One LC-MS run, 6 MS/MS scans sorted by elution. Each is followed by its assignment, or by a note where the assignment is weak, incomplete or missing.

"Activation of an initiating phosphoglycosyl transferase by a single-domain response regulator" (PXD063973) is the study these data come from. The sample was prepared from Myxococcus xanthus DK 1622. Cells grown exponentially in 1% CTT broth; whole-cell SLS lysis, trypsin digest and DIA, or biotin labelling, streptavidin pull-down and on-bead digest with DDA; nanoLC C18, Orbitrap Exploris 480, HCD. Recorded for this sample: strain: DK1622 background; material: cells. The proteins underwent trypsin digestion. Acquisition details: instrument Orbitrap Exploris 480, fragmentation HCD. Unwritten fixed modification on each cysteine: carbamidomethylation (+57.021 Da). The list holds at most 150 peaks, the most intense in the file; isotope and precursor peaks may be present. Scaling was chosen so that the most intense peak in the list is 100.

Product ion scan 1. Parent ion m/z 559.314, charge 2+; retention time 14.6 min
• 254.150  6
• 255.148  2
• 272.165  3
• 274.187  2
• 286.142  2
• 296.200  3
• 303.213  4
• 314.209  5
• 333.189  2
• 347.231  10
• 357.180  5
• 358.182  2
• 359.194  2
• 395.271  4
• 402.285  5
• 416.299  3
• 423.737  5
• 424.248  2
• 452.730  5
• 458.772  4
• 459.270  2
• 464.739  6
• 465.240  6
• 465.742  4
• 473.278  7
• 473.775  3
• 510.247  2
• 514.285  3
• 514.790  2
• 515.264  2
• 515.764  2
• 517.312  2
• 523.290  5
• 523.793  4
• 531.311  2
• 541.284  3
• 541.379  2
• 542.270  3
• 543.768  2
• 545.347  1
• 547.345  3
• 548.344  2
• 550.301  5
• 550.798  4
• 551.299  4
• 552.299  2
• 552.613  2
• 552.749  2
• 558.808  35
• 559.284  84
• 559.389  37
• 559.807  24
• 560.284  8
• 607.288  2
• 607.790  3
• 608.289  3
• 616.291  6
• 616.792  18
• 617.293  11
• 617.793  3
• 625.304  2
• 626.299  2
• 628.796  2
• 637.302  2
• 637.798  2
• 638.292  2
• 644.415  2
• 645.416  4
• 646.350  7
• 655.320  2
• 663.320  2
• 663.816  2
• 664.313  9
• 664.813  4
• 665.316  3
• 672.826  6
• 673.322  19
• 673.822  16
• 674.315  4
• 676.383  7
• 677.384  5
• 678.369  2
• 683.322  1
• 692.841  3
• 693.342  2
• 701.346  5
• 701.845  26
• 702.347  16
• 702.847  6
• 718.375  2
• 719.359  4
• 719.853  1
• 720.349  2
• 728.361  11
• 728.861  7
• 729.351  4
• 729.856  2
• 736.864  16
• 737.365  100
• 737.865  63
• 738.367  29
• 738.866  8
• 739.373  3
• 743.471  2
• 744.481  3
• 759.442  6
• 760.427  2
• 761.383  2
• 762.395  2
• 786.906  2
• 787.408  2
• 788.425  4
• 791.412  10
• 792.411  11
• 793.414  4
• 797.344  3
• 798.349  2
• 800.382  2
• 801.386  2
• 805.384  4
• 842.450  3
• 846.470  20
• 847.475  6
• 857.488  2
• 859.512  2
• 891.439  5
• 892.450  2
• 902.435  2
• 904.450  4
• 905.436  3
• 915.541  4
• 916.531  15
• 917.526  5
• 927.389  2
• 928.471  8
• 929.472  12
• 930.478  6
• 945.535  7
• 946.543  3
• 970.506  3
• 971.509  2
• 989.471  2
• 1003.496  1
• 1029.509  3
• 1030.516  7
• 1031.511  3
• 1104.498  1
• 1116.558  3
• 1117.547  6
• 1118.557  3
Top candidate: ATVSLEDVRK
Estimated probability: 90%
Peak assignments: 303.213 y2, 402.285 y3, 517.312 y4, 646.350 y5, 759.442 y6, 846.470 y7, 423.737 y7^2, 945.535 y8, 473.278 y8^2, 272.165 b3, 359.194 b4, 254.150 b3-H2O, 550.301 parent-H2O^2, 473.775 y8^2 M+1, 550.798 parent-H2O^2 M+1, 551.299 parent-H2O^2 M+2, 847.475 y7 M+1, 946.543 y8 M+1

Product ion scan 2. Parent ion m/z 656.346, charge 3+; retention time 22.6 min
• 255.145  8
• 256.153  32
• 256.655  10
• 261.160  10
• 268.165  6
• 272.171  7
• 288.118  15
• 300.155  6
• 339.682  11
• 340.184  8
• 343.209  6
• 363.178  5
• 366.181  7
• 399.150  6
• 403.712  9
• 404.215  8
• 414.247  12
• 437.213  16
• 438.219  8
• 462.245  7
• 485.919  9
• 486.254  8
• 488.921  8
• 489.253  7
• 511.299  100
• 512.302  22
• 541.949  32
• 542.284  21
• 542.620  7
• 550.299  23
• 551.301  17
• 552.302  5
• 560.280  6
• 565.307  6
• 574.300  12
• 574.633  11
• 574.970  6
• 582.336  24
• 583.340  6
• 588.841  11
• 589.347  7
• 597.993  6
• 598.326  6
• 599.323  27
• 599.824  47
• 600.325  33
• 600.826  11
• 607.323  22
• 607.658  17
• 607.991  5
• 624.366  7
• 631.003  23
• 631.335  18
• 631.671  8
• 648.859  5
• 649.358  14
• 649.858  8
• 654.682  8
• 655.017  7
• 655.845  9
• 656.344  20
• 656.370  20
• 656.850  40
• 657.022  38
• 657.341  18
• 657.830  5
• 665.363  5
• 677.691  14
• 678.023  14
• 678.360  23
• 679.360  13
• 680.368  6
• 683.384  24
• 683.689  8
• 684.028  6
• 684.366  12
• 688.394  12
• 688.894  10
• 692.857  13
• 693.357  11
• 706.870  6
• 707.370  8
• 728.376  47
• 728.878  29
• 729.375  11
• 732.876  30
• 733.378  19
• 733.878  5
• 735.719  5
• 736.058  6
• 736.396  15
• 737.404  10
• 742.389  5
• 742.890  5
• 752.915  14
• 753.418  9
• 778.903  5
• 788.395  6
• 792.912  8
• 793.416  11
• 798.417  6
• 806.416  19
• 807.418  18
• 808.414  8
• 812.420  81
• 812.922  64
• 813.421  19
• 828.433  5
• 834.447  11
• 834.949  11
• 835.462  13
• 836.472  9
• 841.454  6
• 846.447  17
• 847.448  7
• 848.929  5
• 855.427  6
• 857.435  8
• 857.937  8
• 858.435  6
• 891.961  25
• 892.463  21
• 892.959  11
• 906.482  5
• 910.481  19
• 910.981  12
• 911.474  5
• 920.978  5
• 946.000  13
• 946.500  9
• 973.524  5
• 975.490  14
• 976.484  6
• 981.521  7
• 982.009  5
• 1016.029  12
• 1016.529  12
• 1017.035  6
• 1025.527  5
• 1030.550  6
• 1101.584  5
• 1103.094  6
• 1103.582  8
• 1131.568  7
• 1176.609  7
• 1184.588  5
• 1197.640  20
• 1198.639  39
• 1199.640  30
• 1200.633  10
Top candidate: not identified
Some peaks fit a peptide that may have been co-isolated: RGQGPETTIVHHAAPAPVAASVGVEYTAPAAPR, 5+, precursor 656.55. Ions: 272.171 y2, 343.209 y3, 414.247 y4, 511.299 y5, 582.336 y6, 683.384 y7, 846.447 y8, 975.490 y9, 1176.609 b11

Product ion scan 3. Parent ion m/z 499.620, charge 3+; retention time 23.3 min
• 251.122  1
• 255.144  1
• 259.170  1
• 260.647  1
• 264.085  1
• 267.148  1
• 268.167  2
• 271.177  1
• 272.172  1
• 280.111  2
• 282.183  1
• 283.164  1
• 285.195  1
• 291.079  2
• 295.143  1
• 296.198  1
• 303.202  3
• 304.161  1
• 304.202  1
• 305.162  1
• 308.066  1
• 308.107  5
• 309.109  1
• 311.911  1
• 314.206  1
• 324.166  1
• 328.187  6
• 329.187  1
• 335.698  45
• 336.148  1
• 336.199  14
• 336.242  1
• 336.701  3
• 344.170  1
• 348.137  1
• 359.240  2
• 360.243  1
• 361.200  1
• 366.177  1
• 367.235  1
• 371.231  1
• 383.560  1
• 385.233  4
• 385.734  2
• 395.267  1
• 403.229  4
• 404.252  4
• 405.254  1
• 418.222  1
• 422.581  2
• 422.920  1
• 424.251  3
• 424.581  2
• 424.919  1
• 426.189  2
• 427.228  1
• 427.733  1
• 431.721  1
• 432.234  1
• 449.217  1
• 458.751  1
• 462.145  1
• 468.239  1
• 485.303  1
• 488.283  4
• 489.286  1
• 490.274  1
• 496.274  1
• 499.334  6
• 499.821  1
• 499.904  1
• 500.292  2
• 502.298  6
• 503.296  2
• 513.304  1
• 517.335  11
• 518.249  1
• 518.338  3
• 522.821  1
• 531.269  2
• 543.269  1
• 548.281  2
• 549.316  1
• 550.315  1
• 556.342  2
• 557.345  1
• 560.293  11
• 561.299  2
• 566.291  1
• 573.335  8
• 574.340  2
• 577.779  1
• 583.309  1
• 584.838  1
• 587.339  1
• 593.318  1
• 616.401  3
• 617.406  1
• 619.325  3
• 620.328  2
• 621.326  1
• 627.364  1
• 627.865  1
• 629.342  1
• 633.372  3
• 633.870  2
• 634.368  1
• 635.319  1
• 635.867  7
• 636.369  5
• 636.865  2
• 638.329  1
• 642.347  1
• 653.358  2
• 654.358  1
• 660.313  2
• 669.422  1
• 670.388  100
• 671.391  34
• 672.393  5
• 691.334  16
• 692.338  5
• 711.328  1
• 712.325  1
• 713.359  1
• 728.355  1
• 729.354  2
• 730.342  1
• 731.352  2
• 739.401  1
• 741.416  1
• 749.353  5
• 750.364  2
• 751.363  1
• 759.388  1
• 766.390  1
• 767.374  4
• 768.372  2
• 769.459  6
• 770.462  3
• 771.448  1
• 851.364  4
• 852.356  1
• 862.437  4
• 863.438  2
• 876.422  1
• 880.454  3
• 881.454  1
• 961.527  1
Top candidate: unidentified
Some peaks fit a peptide that may have been co-isolated: KLENNEFMEALR, 3+, precursor 498.58. Ions: 359.240 y3, 371.231 b3, 488.283 y4, 619.325 y5, 728.355 b6, 766.390 y6

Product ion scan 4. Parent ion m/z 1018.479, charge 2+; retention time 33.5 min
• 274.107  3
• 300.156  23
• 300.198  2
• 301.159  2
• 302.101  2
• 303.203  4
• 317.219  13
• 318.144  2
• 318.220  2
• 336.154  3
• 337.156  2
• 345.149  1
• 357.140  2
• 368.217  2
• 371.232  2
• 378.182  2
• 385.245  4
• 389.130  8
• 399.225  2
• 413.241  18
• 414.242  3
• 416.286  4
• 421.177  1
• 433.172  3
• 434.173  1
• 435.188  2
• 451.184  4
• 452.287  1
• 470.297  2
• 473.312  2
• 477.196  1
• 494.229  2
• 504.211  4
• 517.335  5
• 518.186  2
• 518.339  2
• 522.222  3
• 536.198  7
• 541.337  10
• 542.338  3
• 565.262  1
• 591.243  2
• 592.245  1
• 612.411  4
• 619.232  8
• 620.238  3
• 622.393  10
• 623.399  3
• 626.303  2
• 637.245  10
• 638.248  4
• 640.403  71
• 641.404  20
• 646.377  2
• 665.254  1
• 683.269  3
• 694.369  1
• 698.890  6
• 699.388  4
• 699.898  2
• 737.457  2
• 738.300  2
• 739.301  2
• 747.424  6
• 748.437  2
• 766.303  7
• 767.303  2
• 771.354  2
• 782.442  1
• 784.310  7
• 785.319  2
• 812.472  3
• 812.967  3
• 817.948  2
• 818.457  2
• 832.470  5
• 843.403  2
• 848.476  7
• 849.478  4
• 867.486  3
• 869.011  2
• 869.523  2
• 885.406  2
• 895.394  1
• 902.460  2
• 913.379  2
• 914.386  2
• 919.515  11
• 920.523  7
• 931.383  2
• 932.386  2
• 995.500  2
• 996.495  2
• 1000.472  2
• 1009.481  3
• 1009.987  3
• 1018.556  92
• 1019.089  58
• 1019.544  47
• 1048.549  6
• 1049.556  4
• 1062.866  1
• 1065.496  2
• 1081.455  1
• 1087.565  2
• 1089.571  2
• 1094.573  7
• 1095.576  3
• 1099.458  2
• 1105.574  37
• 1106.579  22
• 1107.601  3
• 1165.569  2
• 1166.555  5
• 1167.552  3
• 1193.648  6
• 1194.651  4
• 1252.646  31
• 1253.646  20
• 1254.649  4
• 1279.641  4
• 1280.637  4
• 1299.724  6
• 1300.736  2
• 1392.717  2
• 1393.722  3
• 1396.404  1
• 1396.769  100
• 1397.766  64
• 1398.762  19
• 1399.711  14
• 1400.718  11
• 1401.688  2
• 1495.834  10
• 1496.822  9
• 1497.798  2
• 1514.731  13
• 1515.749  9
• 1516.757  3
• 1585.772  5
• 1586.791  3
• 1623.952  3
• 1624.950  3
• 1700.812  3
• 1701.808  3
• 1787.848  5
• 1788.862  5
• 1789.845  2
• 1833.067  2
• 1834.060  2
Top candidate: TFSDADFFGEATTETVLGK
Estimated probability: 99%
Peak assignments: 317.219 y3, 416.286 y4, 517.335 y5, 646.377 y6, 747.424 y7, 848.476 y8, 919.515 y9, 1048.549 y10, 1105.574 y11, 1252.646 y12, 1399.711 y13, 1514.731 y14, 1585.772 y15, 1700.812 y16, 1787.848 y17, 336.154 b3, 451.184 b4, 522.222 b5, 637.245 b6, 784.310 b7, 931.383 b8, 1087.565 y11-H2O, 885.406 y17-H2O^2, 318.144 b3-H2O, 433.172 b4-H2O, 504.211 b5-H2O, 619.232 b6-H2O, 766.303 b7-H2O, 913.379 b8-H2O, 1009.481 parent-H2O^2, 302.101 internal-DAD, 371.232 internal-TVLG, 389.130 internal-SDAD, 318.220 y3 M+1, 434.173 b4-H2O M+1, 518.339 y5 M+1, 620.238 b6-H2O M+1, 638.248 b6 M+1, 767.303 b7-H2O M+1, 785.319 b7 M+1, 849.478 y8 M+1, 914.386 b8-H2O M+1, 920.523 y9 M+1, 932.386 b8 M+1, 1009.987 parent-H2O^2 M+1, 1049.556 y10 M+1, 1106.579 y11 M+1, 1253.646 y12 M+1, 1254.649 y12 M+2, 1400.718 y13 M+1, 1701.808 y16 M+1, 1788.862 y17 M+1
Looks chimeric with: AVEIKVPPLGESITEAVVGK, 2+, precursor 1018.59. Ions: 300.156 b3, 303.203 y3, 413.241 b4, 473.312 y5, 541.337 b5, 640.403 b6, 737.457 b7, 1299.724 y13, 1396.769 y14, 1495.834 y15

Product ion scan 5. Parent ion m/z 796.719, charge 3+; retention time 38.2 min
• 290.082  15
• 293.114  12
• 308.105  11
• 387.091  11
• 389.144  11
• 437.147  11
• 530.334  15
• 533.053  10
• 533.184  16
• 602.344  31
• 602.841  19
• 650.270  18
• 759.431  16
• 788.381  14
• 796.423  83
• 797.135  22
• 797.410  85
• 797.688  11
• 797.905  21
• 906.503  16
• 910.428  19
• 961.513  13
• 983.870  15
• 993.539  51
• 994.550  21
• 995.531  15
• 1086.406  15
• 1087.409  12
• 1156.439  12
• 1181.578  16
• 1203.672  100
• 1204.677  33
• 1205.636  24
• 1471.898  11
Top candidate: EEYEVFCEVPISFTQAALGAK
Estimated probability: 90%
Peak assignments: 530.334 y6, 759.431 y8, 906.503 y9, 993.539 y10, 1203.672 y12, 602.344 y12^2, 650.270 b5, 1086.406 b8, 533.184 b4-H2O, 290.082 internal-CE, 293.114 internal-EY, 308.105 internal-FC, 437.147 internal-FCE, 602.841 y12^2 M+1, 994.550 y10 M+1, 1087.409 b8 M+1, 1204.677 y12 M+1

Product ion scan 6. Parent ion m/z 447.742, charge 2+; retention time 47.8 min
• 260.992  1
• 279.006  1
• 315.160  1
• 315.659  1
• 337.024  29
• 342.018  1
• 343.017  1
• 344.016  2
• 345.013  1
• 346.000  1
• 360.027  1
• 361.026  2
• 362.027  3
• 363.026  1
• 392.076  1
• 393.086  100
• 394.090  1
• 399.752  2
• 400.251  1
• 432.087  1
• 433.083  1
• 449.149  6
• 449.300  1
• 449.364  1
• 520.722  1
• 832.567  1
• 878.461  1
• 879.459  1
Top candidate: unidentified